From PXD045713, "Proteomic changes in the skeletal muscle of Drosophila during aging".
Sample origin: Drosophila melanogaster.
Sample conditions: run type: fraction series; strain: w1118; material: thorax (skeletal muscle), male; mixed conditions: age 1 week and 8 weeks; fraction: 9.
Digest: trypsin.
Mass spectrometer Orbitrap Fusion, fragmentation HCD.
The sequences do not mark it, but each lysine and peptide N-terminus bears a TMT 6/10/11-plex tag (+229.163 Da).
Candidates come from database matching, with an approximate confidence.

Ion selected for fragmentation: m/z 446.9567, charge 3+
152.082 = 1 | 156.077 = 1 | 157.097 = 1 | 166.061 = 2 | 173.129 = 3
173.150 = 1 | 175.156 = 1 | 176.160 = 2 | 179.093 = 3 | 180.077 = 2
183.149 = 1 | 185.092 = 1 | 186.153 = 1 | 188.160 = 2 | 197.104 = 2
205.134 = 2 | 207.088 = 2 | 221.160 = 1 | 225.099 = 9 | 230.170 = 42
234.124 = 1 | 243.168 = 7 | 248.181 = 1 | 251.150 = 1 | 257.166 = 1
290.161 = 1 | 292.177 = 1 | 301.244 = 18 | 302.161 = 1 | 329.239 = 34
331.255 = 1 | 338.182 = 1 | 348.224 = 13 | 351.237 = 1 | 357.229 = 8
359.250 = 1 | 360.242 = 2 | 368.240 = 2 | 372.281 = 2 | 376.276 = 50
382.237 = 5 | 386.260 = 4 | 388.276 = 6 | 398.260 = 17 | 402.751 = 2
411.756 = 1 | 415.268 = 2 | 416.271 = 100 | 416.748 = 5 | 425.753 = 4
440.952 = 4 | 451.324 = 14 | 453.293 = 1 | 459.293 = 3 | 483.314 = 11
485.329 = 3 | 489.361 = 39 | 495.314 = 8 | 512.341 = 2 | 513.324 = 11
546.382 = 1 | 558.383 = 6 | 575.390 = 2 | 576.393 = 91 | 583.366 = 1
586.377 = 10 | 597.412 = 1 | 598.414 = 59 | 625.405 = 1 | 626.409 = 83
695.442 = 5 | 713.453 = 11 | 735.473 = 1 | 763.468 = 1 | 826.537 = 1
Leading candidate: VSPLHSLK
Confidence: near certain, 99%
Molecular formula: C56[13C]8H109N13[15N]2O15
Mass error: +3.4 ppm
Share of listed intensity explained: 87%
Cleavages seen: 7 of 7
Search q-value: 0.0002
Protein match: Prolyl endopeptidase (Dmel\CG5355, Q9VKW5)
Organism: Drosophila melanogaster
Residues whose order the peaks leave open: none
Peak labels: 157.10 [internal SP-CO], 185.09 [internal SP], 197.10 [internal HS-CO], 207.09 [internal HS-H2O], 225.10 [internal HS], 230.17 [tag ion], 251.15 [internal LH], 301.24 [a(1)], 329.24 [b(1)], 338.18 [internal LHS], 348.22 [y(4)-H2O++], 357.23 [y(4)++], 359.25 [y(1)-NH3], 376.28 [y(1)], 382.24 [b(5)++], 388.28 [a(2)], 398.26 [b(2)-H2O], 416.27 [b(2)], 416.75 [b(6)-H2O++], 425.75 [b(6)++], 440.95 [prec-H2O+++], 453.29 [y(6)-H2O++], 485.33 [a(3)], 489.36 [y(2)], 495.31 [b(3)-H2O], 513.32 [b(3)], 558.38 [y(3)-H2O], 576.39 [y(3)], 598.41 [a(4)], 626.41 [b(4)], 695.44 [y(4)-H2O], 713.45 [y(4)], 735.47 [a(5)], 763.47 [b(5)], 826.54 [y(5)]